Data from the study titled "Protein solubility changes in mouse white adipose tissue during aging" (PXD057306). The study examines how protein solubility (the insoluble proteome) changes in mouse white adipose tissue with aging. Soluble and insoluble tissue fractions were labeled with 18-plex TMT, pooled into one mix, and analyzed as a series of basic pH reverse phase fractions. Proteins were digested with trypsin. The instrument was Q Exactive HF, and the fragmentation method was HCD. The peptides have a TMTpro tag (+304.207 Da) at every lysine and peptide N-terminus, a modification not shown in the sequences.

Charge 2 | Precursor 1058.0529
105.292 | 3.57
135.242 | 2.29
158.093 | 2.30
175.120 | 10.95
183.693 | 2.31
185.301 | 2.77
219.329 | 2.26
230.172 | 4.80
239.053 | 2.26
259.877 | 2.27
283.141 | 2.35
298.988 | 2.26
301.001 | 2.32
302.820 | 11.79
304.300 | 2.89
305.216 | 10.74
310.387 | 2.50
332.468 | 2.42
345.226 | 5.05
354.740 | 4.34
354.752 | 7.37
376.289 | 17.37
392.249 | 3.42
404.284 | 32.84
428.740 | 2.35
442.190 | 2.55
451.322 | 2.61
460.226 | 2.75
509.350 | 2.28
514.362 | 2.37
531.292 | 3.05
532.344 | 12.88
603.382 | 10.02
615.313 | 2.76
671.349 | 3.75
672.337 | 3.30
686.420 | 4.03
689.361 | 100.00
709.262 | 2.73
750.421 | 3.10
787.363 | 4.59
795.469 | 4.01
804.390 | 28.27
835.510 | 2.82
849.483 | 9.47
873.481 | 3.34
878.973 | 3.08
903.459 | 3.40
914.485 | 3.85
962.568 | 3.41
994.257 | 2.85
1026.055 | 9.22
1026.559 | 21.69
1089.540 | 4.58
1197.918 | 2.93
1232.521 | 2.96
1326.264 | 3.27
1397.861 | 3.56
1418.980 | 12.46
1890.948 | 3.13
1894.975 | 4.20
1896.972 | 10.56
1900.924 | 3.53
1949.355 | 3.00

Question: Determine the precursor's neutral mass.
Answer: M = (m/z − 1.00728) × 2 = 2114.091 Da.

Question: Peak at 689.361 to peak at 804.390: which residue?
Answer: Taking the difference yields 115.029, in agreement with aspartate (D), residue mass 115.027.

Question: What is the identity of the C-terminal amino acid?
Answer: R = arginine.

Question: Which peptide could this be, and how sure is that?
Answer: VQAM(+15.99)YIWVDGTGEGLR, 99%

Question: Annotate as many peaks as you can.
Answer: y1-NH3 158.093 | y1 175.120 | cleaved tag 305.216 | y3 345.226 | a1 376.289 | b1 404.284 | y5 531.292 | b2 532.344 | b3 603.382 | y6-NH3 615.313 | y7-H2O 671.349 | y7-NH3 672.337 | b4-CH4SO 686.420 | y7 689.361 | b4 750.421 | y8-NH3 787.363 | y8 804.390 | b5-CH4SO 849.483 | y9 903.459 | b6-CH4SO 962.568 | p-CH4SO^2 1026.055 | b6 1026.559 | y10 1089.540